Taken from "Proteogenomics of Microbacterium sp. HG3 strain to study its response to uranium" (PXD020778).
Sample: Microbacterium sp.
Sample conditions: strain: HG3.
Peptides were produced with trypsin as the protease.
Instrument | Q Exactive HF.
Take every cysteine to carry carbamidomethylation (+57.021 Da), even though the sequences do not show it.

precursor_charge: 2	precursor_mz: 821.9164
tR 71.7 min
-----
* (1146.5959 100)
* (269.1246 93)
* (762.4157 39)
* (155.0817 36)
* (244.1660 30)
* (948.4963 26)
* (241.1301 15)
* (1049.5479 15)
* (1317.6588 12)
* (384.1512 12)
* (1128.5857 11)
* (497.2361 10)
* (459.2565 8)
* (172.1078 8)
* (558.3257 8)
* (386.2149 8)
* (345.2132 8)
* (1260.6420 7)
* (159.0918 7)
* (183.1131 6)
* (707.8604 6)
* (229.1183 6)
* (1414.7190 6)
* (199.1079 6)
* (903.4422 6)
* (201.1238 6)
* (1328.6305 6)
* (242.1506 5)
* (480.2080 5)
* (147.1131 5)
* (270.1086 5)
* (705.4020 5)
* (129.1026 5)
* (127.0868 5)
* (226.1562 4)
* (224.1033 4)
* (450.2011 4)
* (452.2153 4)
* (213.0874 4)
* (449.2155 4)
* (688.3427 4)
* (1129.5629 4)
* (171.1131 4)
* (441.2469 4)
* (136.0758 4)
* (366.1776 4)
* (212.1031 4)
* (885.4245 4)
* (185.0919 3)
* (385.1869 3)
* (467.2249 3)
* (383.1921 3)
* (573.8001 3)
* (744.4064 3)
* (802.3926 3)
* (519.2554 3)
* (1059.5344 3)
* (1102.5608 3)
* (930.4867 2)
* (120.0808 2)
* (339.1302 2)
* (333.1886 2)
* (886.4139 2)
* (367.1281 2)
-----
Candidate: IDPGNPTWGFVNTPK
Chance of being right: 99%
Mods: none
Calculated mass: 1641.8151 Da
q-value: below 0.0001
Measured neutral mass: 1641.818 Da
Stretches of unproven order: I1-D2, G9-F10
Fragment matches: 1146.5959 -> y10, 269.1246 -> internal PGN, 762.4157 -> y7, 155.0817 -> internal PG, 244.1660 -> y2, 948.4963 -> y8, 1049.5479 -> y9, 1317.6588 -> y12, 384.1512 -> internal DPGN, 1128.5857 -> y10-18, 497.2361 -> b5, 459.2565 -> y4, 558.3257 -> y5, 345.2132 -> y3, 1260.6420 -> y11, 159.0918 -> imm. W, 707.8604 -> y13^2, 229.1183 -> b2, 1414.7190 -> y13, 199.1079 -> internal PT, 201.1238 -> a2, 480.2080 -> b5-17, 147.1131 -> y1, 270.1086 -> internal DPG, 129.1026 -> y1-18, 127.0868 -> internal PG-28, 226.1562 -> y2-18, 213.0874 -> internal DP, 688.3427 -> internal PTWGFV, 1129.5629 -> y10-17, 171.1131 -> internal PT-28, 441.2469 -> y4-18, 366.1776 -> internal PGNP, 212.1031 -> internal NP, 185.0919 -> internal DP-28, 385.1869 -> internal PTW, 467.2249 -> internal PGNPT, 383.1921 -> b4, 573.8001 -> y10^2, 744.4064 -> y7-18, 930.4867 -> y8-18, 120.0808 -> imm. F